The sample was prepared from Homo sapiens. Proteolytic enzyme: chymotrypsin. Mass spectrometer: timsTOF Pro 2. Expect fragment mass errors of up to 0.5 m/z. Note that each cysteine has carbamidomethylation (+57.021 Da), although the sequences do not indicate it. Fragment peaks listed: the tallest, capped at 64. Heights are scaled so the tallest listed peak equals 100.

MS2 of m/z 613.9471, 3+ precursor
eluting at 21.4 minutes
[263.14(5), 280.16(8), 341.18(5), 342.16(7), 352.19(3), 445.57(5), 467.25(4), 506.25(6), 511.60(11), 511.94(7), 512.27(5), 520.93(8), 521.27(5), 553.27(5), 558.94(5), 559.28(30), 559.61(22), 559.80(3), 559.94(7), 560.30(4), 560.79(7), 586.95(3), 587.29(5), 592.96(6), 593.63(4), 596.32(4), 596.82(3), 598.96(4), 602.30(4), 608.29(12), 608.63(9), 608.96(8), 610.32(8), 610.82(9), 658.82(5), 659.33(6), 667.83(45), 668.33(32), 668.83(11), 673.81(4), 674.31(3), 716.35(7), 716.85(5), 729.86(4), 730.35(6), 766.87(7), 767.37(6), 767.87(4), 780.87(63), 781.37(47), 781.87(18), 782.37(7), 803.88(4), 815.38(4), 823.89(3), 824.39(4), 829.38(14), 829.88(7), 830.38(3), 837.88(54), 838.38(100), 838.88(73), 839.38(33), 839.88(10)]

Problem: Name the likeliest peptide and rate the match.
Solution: {"SELHCDKLHVDPENF": "very strong, 99%"}

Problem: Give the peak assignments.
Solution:
m/z 280.16: y2
m/z 467.25: b4
m/z 506.25: y4
m/z 559.28: b14+++
m/z 608.29: prec-H2O+++
m/z 610.32: b10++
m/z 667.83: b11++
m/z 780.87: b13++
m/z 838.38: b14++

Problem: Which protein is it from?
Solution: Hemoglobin subunit delta (HBD, P02042), residues 90 to 104 (other genes whose proteins hold it: 6).

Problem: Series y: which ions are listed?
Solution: y2 and y4.

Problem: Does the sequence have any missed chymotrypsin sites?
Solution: No cut occurred after L3 and L8, so the count is 2.